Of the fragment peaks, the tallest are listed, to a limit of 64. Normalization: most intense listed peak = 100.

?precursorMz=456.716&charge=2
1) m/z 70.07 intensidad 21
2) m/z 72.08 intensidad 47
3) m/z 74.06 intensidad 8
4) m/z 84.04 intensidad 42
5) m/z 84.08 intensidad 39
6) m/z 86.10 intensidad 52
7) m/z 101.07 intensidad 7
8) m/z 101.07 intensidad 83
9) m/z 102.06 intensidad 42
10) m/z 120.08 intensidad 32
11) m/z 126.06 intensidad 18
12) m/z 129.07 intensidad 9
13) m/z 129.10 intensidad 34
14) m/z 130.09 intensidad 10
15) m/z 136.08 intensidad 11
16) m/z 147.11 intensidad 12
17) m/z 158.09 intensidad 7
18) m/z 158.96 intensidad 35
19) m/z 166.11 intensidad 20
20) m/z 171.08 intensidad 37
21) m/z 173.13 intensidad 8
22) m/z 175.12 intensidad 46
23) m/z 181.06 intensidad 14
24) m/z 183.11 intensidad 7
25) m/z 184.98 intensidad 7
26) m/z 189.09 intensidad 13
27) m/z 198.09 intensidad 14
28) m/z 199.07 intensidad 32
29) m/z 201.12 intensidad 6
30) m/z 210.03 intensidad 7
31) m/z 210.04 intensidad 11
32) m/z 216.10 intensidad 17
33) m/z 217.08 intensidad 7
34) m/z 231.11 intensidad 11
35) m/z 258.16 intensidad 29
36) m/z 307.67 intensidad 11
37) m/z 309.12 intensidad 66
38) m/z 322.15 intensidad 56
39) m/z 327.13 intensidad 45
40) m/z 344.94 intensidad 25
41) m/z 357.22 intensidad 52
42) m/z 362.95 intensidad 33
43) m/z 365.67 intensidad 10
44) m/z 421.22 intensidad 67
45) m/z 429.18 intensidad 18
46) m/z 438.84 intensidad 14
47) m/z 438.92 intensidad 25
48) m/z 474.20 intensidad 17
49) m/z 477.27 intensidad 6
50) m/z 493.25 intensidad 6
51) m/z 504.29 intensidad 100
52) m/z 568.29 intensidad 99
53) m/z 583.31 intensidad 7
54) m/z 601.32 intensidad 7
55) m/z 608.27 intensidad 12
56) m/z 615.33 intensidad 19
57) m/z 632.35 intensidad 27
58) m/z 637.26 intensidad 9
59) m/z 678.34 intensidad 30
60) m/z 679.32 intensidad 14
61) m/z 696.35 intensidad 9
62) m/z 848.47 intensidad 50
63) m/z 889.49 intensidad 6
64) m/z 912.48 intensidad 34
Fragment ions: 175.12 -> y1, 322.15 -> y2, 421.22 -> y3, 568.29 -> y4, 696.35 -> y5, 217.08 -> b2, 158.09 -> y1-NH3, 258.16 -> y2-CH4SO, 357.22 -> y3-CH4SO, 504.29 -> y4-CH4SO, 632.35 -> y5-CH4SO, 679.32 -> y5-NH3, 199.07 -> b2-H2O, 327.13 -> b3-H2O, 474.20 -> b4-H2O, 102.06 -> a1, 189.09 -> a2, 72.08 -> imm V, 84.04 -> imm E-H2O, 101.07 -> imm Q, 120.08 -> imm F
Best candidate: ESQFVM(+15.99)R
Reliability: 0.99
PTMs: oxidation on M6; Cleavages seen: 5 of 6; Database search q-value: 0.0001; Protein match: Small ribosomal subunit protein eS4 (rps4e, A0A060HNA0); Protein positions: 25-31; Neutral mass: 911.417 Da

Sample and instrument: The sample is from Nitrososphaera viennensis EN76. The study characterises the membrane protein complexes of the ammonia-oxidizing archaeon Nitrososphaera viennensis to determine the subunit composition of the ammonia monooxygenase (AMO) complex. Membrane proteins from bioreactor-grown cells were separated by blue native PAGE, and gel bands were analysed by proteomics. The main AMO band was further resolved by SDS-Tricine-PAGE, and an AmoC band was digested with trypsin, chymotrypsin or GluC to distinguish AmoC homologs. Experimental condition: strain: EN76; material: membrane fraction; medium: freshwater medium with ammonium chloride and pyruvate; setting: continuous bioreactor culture; extract: n-dodecyl-beta-D-maltoside solubilised membrane proteins, gel bands. Enzymatic digestion was performed using trypsin. Run on Q Exactive HF. Where isotope peaks gave a fragment's charge, it was converted to its singly charged m/z.